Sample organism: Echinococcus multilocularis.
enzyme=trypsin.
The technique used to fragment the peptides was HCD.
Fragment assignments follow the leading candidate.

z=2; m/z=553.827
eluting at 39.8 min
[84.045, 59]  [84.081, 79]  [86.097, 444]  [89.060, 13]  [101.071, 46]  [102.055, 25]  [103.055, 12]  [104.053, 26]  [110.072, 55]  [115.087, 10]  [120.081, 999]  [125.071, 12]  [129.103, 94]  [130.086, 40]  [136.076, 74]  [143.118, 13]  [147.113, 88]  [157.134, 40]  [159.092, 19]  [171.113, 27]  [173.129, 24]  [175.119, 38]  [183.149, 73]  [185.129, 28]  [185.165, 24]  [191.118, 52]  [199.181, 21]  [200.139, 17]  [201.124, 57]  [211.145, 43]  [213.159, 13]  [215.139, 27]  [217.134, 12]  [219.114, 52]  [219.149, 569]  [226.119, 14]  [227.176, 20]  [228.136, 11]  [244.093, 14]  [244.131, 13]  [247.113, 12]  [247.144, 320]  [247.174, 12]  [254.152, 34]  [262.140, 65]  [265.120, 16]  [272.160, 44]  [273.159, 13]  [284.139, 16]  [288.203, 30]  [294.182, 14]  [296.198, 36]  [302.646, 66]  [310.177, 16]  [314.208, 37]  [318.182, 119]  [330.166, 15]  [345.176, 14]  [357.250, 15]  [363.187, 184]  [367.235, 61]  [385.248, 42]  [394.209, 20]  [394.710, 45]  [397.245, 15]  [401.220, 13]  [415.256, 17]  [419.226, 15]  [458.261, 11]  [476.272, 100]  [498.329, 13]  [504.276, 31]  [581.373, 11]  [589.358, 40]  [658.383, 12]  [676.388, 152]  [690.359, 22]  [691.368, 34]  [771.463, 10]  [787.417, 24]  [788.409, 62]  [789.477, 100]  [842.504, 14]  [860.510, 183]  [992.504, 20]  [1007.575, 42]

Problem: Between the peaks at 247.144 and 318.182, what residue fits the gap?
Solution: The two peaks differ by 71.038; this matches alanine (A), residue mass 71.037.

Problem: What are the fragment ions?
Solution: {"y1 +K": 147.113, "y2 +D": 262.140, "y3 +T": 363.187, "y4 +L": 476.272, "y5 +L": 589.358, "y6 +S": 676.388, "y7 +L": 789.477, "y8 +A": 860.510, "y9 +F": 1007.575, "b2 +VF": 247.144, "b3 +A": 318.182, "y1-H2O": 129.103, "y1-NH3": 130.086, "y2-H2O": 244.131, "y3-H2O": 345.176, "y4-H2O": 458.261, "y6-H2O": 658.383, "y7-H2O": 771.463, "y8-H2O": 842.504, "a2": 219.149, "internal AL-CO": 157.134, "internal LS-CO": 173.129, "internal AL": 185.129, "internal FA-CO": 191.118, "internal LL-CO": 199.181, "internal LS": 201.124, "internal LT": 215.139, "internal FA": 219.114, "internal LL": 227.176, "internal ALS-H2O": 254.152, "internal ALS": 272.160, "internal LSL-H2O": 296.198, "internal LSL": 314.208, "internal LTD": 330.166, "internal ALSL": 385.248, "internal SLLT": 415.256, "internal FALS": 419.226, "immonium K-NH3": 84.081, "immonium L/I": 86.097, "immonium F": 120.081}

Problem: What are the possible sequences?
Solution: VFALSLLTDK, near certain

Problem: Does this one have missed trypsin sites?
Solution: Zero.

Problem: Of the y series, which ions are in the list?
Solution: y1, y2, y3, y4, y5, y6, y7, y8 and y9.

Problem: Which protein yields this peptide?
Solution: Purine nucleoside phosphorylase (A0A068Y2G1), residues 232 to 241.